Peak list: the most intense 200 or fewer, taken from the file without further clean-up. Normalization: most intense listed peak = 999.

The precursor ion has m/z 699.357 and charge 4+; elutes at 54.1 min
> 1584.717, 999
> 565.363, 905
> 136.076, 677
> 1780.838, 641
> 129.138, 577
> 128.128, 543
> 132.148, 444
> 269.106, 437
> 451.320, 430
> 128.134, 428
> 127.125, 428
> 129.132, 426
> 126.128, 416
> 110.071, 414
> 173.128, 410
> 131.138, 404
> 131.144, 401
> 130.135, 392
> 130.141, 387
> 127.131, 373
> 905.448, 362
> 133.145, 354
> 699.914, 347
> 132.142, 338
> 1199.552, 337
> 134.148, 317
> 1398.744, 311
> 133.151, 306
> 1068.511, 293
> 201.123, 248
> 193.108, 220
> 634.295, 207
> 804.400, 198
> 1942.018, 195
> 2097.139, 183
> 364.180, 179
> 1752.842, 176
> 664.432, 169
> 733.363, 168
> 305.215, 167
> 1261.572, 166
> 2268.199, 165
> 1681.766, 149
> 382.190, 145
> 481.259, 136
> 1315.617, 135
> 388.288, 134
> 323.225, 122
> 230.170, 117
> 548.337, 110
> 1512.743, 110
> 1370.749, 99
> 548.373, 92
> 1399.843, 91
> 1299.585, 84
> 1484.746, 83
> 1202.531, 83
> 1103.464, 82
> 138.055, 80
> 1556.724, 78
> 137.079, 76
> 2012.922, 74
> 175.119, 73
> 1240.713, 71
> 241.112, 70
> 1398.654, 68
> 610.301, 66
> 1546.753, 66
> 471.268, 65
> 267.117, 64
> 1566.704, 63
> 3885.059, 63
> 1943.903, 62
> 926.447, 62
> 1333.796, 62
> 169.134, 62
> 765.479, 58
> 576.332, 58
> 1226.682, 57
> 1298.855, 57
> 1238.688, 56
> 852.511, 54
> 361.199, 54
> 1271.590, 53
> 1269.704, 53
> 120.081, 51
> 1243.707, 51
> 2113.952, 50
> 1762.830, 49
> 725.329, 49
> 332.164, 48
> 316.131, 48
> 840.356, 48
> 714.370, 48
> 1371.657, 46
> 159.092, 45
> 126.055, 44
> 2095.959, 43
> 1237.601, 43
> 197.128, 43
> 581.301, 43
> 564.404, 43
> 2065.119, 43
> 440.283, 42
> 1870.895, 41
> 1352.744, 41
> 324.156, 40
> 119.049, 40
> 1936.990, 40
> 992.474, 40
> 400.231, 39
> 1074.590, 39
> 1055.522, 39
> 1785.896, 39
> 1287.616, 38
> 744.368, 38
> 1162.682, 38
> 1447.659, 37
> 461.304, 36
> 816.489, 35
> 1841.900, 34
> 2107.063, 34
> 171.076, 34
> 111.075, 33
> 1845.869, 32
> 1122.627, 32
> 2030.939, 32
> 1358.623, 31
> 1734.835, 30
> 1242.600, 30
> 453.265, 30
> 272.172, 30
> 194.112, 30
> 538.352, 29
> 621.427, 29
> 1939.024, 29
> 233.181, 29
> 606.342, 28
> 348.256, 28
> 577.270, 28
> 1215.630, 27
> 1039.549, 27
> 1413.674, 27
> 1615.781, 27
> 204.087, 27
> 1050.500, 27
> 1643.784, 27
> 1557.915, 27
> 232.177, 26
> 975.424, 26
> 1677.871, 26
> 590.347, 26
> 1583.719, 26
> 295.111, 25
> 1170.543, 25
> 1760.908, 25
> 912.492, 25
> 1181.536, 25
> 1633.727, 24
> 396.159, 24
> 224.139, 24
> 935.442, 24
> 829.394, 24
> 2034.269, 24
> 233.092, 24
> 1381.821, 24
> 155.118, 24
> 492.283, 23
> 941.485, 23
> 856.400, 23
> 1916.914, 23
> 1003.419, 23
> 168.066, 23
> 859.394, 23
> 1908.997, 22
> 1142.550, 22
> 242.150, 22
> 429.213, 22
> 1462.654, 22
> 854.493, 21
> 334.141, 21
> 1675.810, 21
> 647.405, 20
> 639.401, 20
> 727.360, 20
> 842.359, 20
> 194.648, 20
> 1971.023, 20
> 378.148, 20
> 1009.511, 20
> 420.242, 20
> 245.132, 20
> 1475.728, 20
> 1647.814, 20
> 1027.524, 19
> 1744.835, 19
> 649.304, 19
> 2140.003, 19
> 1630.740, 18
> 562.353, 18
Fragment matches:
451.320 y1 +K(+304.21)
565.363 y2 +N
664.432 y3 +V
765.479 y4 +T
852.511 y5 +S
269.106 b2 +HM
382.190 b3 +L
481.259 b4 +V
610.301 b5 +E
725.329 b6 +D
840.356 b7 +D
1003.419 b8 +Y
1583.719 b13
548.337 y2-17
647.405 y3-17
364.180 b3-18
2012.922 b17-17
2113.952 b18-17
241.112 a2
453.265 a4
975.424 a8
324.156 internal-PPE
110.071 immonium H
136.076 immonium Y
305.215 cleaved tag
126.128 reporter
127.125 reporter
127.131 reporter
128.128 reporter
128.134 reporter
129.132 reporter
129.138 reporter
130.135 reporter
130.141 reporter
131.138 reporter
131.144 reporter
132.142 reporter
132.148 reporter
133.145 reporter
133.151 reporter
134.148 reporter
111.075 immonium H 13C
137.079 immonium Y 13C
Top candidate: HMLVEDDYTRPPEPVYSTVNK(+304.21) 0.99
Elemental formula: C118[13C]7H193N29[15N]2O39S; Share of listed intensity explained: 49%; Organism: Rattus norvegicus; Measured neutral mass: 2793.399 Da

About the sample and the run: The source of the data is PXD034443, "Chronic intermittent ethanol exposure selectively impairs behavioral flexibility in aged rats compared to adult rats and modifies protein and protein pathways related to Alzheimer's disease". Sample organism: Rattus norvegicus. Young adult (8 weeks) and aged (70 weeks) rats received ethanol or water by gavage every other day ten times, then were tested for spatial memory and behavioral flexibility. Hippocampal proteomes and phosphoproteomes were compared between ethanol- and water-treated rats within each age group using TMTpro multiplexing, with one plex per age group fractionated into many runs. Conditions of this sample: material: hippocampus; time: young adult (8 weeks old at start); tmt mix: ethanol gavage and water gavage rats; fraction: 14. The protein sample was treated with trypsin for digestion. The mass spectrometer used for acquisition was Q Exactive HF.